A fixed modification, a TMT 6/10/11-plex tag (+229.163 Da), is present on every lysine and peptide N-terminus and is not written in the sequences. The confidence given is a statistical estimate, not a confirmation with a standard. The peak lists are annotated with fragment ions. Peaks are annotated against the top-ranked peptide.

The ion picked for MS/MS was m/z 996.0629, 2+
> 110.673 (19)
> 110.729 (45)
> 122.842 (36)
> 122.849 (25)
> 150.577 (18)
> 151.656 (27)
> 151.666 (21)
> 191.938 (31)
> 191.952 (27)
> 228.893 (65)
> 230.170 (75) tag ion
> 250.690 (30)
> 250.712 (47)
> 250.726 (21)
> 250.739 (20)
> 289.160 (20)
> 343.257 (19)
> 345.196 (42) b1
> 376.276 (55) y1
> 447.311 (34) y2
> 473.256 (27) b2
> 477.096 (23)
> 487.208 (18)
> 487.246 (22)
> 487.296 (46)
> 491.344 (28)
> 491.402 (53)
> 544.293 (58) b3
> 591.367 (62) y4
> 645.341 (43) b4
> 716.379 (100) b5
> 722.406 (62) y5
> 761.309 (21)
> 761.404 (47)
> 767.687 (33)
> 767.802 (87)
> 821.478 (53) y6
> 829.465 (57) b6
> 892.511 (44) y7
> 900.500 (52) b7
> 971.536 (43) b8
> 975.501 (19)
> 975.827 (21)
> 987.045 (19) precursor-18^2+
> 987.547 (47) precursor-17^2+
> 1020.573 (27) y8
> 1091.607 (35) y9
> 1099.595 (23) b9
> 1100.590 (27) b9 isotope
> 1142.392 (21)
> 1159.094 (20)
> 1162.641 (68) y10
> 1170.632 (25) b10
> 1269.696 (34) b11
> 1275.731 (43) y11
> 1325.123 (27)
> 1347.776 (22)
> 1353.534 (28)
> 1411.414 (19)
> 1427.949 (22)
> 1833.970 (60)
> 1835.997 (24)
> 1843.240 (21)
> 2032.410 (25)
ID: DQATAIAAQAVMGSAK
Estimated confidence: 90%
Mods: only the fixed ones
Formula: C79[13C]8H149N21[15N]2O27S
Theoretical neutral mass: 1990.0923 Da
Mass error: +9.5 ppm
Bond coverage: 14 of 15
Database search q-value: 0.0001
Species: Lacticaseibacillus rhamnosus

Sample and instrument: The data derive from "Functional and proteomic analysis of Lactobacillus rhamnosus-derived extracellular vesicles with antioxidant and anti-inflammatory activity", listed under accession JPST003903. The sample comes from Lacticaseibacillus rhamnosus. Sample details: strain: BS-Pro-8 (KCTC 15876BP); material: bacterial vesicles (extracellular vesicles and cell-derived vesicles, pooled); method: TMT 6-plex, nano-LC C18, Orbitrap Exploris 480; tmt channels: extracellular vesicles and cell-derived vesicles. Enzymatic digestion was performed using trypsin. Peptide fragmentation: HCD.